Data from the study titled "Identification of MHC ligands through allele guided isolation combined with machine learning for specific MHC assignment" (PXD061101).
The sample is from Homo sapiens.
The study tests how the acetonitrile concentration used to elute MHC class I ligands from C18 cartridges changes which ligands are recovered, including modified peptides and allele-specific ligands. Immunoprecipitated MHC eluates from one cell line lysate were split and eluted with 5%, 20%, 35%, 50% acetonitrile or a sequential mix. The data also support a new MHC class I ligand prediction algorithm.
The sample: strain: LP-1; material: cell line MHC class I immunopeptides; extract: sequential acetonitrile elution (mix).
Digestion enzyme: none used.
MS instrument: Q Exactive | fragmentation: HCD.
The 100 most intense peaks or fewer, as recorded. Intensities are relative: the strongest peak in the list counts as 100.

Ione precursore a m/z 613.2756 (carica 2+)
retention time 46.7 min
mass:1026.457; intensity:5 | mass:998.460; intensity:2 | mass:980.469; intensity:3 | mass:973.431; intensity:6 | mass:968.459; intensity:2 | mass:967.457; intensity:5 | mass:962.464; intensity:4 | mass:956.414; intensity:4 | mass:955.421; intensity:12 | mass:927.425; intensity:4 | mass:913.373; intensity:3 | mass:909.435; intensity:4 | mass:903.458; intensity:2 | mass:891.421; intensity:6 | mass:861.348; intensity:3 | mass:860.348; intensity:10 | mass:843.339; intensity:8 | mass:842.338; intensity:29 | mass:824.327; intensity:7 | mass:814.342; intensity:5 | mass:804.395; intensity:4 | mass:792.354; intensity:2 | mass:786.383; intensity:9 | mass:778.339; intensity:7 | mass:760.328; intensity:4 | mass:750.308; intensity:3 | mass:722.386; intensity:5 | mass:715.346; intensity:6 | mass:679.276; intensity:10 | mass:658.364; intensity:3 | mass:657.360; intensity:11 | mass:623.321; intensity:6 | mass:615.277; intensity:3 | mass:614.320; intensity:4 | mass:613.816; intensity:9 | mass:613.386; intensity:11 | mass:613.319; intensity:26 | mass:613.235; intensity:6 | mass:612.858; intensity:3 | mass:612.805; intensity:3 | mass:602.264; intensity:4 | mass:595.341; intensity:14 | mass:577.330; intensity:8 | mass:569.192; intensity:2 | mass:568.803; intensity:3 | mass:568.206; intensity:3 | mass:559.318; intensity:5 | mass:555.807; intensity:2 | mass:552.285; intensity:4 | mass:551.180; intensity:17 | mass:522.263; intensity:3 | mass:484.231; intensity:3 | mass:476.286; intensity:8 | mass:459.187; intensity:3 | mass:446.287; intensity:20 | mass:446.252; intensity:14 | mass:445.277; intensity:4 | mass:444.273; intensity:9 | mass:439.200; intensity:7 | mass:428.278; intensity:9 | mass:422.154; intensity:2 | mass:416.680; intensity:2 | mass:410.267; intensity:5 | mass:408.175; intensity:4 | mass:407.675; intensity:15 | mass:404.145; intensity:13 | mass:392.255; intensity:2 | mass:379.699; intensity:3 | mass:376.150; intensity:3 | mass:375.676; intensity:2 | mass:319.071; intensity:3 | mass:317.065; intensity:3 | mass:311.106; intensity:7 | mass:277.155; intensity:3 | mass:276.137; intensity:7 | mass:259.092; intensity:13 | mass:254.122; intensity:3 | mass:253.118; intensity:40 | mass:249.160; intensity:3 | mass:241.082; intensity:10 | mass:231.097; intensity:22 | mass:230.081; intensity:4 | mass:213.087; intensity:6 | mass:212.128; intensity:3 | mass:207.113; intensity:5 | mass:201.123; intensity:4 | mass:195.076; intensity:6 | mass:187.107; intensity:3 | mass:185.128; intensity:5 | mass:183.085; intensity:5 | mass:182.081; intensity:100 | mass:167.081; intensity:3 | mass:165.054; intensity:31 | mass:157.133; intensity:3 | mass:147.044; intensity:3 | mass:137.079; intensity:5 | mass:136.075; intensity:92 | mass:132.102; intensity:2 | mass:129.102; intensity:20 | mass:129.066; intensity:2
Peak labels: 182.081 y1+, 136.075 immonium Y, 253.118 y2+, 842.338 b6-H2O+, 231.097 a2+, 551.180 b4-H2O+, 404.145 b3-H2O+, 259.092 b2+, 955.421 b7-H2O+, 657.360 y5+, 241.082 b2-H2O+, 860.348 b6+, 679.276 b5-H2O+, 843.339 b6-H2O+ iso1, 476.286 KYLA internal, 276.137 M[+15.9949]K internal, 439.200 YM[+15.9949]K internal, 311.106 YM[+15.9949] internal, 973.431 b7+, 185.128 LA internal, 183.085 y1+ iso1, 967.457 y7+, 137.079 immonium Y iso1, 1026.457 b8-H2O+, 909.435 b7-CH4SO+, 602.264 YM[+15.9949]KY internal, 804.395 y6+, 552.285 M[+15.9949]KYL internal, 861.348 b6+ iso1, 254.122 y2+ iso1, 484.231 y7++, 980.469 b8-CH4SO+, 157.133 LA-CO internal, 658.364 y5+ iso1, 249.160 YL-CO internal, 277.155 YL internal, 569.192 b4+, 903.458 y7-CH4SO+, 422.154 b3+, 968.459 y7+ iso1
Top candidate: EEYM[+15.9949]KYLAY (very strong)
Modifications: oxidation on M4 | Error: -0.5 ppm | Share of listed intensity explained: 57% | Cleavages seen: 6 of 8 | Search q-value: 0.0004 | Residues whose order the peaks leave open: K5-Y6